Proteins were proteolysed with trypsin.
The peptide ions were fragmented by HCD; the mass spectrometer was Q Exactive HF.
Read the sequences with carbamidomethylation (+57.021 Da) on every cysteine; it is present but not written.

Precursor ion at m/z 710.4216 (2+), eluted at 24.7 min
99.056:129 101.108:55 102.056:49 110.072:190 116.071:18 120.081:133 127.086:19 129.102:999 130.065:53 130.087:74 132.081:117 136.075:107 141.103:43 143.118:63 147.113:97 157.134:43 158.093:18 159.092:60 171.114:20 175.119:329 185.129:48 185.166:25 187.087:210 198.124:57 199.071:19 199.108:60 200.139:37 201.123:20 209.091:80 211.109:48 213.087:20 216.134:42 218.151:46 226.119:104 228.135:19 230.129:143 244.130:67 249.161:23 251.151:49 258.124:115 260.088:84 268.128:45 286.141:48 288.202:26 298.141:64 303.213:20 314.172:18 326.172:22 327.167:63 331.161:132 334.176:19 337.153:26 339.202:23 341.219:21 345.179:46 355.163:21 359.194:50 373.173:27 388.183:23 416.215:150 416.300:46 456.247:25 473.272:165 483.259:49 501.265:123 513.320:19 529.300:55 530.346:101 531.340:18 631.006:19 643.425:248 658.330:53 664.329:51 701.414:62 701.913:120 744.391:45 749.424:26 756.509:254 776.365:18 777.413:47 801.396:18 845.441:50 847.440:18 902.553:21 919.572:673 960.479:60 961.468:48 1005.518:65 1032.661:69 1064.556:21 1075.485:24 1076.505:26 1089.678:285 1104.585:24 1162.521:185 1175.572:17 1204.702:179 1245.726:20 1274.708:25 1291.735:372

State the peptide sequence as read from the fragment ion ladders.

Precursor (2+) at m/z 710.4216: neutral mass 1418.829 Da.

From a start of water plus a proton (19.018), the y ions read from the C-terminal end:
y1 175.119: +156.101 = R
y2 303.213: +128.094 = K
y3 416.300: +113.087 = L/I
y4 530.346: +114.046 = N
y5 643.425: +113.079 = L/I
y6 756.509: +113.084 = L/I
y7 919.572: +163.063 = Y
y8 1032.661: +113.089 = L/I
y9 1089.678: +57.017 = G
y10 1204.702: +115.024 = D
y11 1291.735: +87.033 = S
Subtracting the last y ion from MH+: 128.10 = K

b series (read from the N-terminus; start 1.007, a proton):
b2 216.134: +215.127 = a gap, perhaps K + S
b3 331.161: +115.027 = D
b4 388.183: +57.022 = G
b5 501.265: +113.082 = L/I
b6 664.329: +163.064 = Y
b7 777.413: +113.084 = L/I
b(n) 1245.726: +468.313 = residues not identified by this step
Last b ion to whole peptide (MH+, less water): 156.10 = R

So the match is KSDGIYIINLKR, and its mass works out to 1418.825 Da. The masses do not tell L from I, so that choice is not read from the ladders.

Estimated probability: 99%
Ions assigned: 101.11 a1, 136.08 imm Y, 143.12 int(GI-CO), 158.09 y1-NH3, 171.11 int(GI), 175.12 y1, 198.12 b2-H2O, 199.11 b2-NH3, 200.14 int(IN-CO), 216.13 b2, 228.14 int(IN), 260.09 int(SDG), 286.14 int(DGI), 303.21 y2, 331.16 b3, 334.18 int(GIY), 341.22 int(IIN), 373.17 int(SDGI), 388.18 b4, 416.30 y3, 473.27 a5, 483.26 b5-H2O, 501.27 b5, 513.32 y4-NH3, 530.35 y4, 643.43 y5, 664.33 b6, 701.41 precursor-H2O++, 749.42 a7, 756.51 y6, 777.41 b7, 902.55 y7-NH3, 919.57 y7, 1032.66 y8, 1089.68 y9, 1204.70 y10, 1245.73 b11, 1274.71 y11-NH3, 1291.74 y11